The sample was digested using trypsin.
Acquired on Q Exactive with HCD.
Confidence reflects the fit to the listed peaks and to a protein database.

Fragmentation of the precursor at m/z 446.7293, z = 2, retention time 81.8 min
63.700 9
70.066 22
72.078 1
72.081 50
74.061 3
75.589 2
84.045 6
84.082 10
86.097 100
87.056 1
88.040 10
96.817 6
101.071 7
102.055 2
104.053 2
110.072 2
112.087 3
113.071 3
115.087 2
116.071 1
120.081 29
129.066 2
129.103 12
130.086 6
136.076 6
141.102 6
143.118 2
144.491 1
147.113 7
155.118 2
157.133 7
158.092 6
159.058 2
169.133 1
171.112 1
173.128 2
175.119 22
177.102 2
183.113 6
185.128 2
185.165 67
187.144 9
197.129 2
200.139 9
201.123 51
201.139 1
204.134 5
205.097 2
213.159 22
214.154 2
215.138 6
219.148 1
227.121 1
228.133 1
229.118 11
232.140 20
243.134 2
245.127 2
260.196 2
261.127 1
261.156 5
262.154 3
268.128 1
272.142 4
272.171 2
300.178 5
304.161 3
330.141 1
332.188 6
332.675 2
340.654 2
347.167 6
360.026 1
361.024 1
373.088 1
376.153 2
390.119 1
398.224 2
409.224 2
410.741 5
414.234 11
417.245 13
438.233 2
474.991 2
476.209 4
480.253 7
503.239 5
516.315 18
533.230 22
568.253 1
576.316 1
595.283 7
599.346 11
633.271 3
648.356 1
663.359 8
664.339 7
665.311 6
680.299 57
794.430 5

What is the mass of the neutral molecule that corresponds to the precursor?
Mass (neutral) 891.444 Da, computed as (m/z − 1.00728) × 2.

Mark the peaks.
m/z 72.081: immonium V
m/z 84.045: immonium E-H2O
m/z 86.097: immonium L/I
m/z 88.040: immonium D
m/z 102.055: immonium E
m/z 112.087: immonium R-NH3
m/z 120.081: immonium F
m/z 158.092: y1-NH3
m/z 175.119: y1
m/z 177.102: FG-CO internal
m/z 185.165: a2
m/z 205.097: FG internal
m/z 213.159: b2
m/z 232.140: y2
m/z 330.141: y3-NH3
m/z 340.654: y6²⁺
m/z 347.167: y3
m/z 417.245: b4
m/z 476.209: y4
m/z 533.230: y5
m/z 680.299: y6

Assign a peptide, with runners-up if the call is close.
{"LVFGEDGR": "99%"}

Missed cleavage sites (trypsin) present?
No.

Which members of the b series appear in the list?
b2 and b4.